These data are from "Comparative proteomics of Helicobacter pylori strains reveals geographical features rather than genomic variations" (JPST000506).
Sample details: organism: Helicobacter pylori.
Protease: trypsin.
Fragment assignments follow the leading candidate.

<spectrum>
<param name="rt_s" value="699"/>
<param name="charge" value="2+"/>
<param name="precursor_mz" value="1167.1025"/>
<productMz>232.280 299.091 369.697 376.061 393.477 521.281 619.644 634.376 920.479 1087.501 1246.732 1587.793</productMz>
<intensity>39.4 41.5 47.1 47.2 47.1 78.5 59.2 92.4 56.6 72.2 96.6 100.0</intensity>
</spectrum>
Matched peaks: b5 at 521.281, b6 at 634.376, y9 at 1087.501, b12 at 1246.732
Match: GVVHQLITDLAVFEFSNNAMK (low)